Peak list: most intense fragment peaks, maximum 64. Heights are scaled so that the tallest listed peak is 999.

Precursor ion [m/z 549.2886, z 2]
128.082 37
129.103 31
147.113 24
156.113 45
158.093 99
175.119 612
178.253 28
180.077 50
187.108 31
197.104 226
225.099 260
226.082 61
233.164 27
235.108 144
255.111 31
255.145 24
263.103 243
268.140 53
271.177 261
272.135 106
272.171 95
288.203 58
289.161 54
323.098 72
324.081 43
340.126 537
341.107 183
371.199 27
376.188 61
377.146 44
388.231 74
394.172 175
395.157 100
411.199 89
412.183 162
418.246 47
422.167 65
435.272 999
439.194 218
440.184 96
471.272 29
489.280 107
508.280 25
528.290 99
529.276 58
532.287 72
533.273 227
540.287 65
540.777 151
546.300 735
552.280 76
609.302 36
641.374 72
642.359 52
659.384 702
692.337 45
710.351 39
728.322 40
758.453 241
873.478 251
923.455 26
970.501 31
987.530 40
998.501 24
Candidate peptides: not identified

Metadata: Taxon: Moorella thermoacetica ATCC 39073. Sample conditions: strain: ATCC 39073. Proteins were digested with trypsin. Spectra were acquired by HCD fragmentation; the instrument was Orbitrap Fusion Lumos.